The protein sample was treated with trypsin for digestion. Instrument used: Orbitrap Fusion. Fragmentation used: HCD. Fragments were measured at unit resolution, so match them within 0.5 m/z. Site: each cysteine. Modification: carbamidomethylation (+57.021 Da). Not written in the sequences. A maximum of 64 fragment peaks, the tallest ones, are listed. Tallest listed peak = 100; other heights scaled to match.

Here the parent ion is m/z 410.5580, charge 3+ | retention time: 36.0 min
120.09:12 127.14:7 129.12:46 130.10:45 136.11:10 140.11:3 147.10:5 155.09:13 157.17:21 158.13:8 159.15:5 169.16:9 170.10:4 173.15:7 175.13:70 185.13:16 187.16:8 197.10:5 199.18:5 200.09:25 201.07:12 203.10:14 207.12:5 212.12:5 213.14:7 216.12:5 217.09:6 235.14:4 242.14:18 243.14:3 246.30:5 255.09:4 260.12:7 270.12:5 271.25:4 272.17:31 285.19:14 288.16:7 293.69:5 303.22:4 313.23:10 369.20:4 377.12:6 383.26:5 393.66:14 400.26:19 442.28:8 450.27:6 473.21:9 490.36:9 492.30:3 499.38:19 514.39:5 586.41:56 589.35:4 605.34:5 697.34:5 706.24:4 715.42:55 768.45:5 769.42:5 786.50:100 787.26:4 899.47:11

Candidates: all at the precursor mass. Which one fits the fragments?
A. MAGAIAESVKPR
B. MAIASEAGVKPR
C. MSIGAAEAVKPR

Option: A; peptide: MAGAIAESVKPR.

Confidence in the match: high
Matched peaks:
mz,ion
175.13,y1
185.13,b2-H2O
203.10,b2
242.14,b3-H2O
260.12,b3
272.17,y2
293.69,y5++
313.23,b4-H2O
383.26,y3-NH3
393.66,y7++
400.26,y3
450.27,y8++
499.38,y4
514.39,y10++
586.41,y5
715.42,y6
768.45,y7-H2O
769.42,y7-NH3
786.50,y7
899.47,y8